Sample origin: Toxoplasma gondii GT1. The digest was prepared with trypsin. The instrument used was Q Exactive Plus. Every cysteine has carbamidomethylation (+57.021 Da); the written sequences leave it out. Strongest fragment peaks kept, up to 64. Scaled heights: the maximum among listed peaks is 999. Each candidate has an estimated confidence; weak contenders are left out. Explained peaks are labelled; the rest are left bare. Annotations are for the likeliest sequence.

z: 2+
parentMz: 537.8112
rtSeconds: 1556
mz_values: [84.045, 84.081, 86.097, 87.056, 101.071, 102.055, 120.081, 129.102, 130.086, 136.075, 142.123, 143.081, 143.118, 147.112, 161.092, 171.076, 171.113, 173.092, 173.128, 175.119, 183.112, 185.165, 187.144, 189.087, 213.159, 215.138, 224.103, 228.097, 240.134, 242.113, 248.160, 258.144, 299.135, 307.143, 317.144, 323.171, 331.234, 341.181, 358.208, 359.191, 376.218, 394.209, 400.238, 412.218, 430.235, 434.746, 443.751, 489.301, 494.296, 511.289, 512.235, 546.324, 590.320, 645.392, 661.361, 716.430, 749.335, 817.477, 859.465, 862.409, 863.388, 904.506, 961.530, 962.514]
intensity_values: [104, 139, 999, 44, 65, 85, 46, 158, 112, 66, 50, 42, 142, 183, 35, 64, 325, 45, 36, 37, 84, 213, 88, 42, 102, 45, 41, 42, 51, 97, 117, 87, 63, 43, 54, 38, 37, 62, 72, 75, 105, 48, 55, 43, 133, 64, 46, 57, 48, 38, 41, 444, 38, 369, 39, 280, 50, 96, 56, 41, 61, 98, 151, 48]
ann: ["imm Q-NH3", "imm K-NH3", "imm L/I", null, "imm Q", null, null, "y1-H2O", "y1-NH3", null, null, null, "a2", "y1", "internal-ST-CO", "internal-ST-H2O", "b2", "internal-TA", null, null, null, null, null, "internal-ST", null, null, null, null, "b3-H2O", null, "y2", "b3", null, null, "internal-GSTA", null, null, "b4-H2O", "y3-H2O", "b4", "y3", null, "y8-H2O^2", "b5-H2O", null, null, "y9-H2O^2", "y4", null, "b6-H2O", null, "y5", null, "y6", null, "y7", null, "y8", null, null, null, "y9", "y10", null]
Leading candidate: LGSTAVGIQTK
Chance of being right: 0.99
Mods: none
Calculated mass: 1073.6081 Da
Precursor mass error: -0.2 ppm
Share of listed intensity explained: 71%
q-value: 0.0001
Source protein: Proteasome subunit alpha type (TGGT1_249590, A0A125YVM8)